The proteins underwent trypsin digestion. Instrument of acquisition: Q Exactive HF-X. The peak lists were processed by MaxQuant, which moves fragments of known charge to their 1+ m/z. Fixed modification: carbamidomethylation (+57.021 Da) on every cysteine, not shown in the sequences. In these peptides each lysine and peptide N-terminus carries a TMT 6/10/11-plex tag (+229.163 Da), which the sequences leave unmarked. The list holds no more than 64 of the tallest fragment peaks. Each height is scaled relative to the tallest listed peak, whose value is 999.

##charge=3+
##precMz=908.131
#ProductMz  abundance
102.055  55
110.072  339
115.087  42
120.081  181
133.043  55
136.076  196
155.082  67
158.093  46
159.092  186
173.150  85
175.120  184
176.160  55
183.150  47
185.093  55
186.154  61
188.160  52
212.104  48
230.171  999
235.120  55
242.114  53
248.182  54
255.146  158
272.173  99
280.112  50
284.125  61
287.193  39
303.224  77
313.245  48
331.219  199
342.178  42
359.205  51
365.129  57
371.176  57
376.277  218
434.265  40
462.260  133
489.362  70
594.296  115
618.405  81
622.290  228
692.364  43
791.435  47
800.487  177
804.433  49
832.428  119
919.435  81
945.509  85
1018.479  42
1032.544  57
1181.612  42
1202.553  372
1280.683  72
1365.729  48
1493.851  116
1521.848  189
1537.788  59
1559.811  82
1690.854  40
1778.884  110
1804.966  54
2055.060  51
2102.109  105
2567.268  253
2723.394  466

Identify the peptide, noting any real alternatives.
TMCPLLSMKPGEYSYFSPR
Confidence in the match: 99%
Other candidates: none in contention

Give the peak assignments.
102.06 [imm(E)], 120.08 [imm(F)], 133.04 [imm(C(cam))], 136.08 [imm(Y)], 158.09 [y1-NH3], 175.12 [y1], 230.17 [cleaved tag], 255.15 [y2-NH3], 272.17 [y2], 284.13 [int PGE], 303.22 [a1], 331.22 [b1], 342.18 [y3-NH3], 359.21 [y3], 371.18 [int CPL], 434.27 [a2], 462.26 [b2], 594.30 [a3], 622.29 [b3], 804.43 [a5], 832.43 [b5], 919.44 [y7], 945.51 [b6], 1032.54 [b7], 1202.55 [y10], 1559.81 [y11], 1690.85 [y12]

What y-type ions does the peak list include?
y1, y2, y3, y7, y10, y11 and y12.

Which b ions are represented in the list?
b1, b2, b3, b5, b6 and b7.

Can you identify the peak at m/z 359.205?
The peak at m/z 359.205 is the ion y3, which here means the last 3 residues (SPR), charge 1+.

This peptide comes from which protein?
Condensin complex subunit 2 (NCAPH, Q15003), residues 416 to 434.